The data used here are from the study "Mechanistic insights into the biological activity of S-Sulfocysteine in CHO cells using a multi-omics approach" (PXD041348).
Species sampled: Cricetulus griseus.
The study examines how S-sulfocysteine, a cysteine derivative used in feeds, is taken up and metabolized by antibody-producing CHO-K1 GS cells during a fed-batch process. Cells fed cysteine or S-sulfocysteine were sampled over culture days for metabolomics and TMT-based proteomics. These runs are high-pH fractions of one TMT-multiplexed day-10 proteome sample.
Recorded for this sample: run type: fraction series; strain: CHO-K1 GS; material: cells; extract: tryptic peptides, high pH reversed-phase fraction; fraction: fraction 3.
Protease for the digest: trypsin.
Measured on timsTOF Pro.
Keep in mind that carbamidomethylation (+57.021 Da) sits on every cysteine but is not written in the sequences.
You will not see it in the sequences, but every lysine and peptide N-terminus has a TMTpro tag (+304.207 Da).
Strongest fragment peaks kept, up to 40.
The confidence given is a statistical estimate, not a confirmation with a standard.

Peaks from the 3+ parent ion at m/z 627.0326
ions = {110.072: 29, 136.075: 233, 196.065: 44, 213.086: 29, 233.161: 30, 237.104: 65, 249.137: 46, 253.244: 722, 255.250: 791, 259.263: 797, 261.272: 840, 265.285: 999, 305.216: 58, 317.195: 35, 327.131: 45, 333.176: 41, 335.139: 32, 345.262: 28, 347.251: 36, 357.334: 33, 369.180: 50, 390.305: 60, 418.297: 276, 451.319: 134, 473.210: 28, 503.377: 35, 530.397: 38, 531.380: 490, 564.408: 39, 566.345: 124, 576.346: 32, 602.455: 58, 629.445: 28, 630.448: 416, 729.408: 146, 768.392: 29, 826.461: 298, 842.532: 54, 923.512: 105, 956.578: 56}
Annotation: y1 = 451.32; y2 = 566.35; y3 = 729.41; y4 = 826.46; y5 = 923.51; b1 = 418.30; b2 = 531.38; b3 = 630.45; b5 = 842.53; b6 = 956.58; a1 = 390.31; a3 = 602.46; int. PDN = 327.13; imm Y = 136.08; cleaved tag = 305.22
Candidate: LIVPDNPPYDK, probability 0.99
Elemental formula: C75[13C]14H141N15[15N]4O24; Theoretical neutral mass: 1878.0748 Da; Mass error: +0.6 ppm; Cleavages seen: 9 of 10; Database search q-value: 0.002; Measured neutral mass: 1878.076 Da; Stretches of unproven order: P4-D5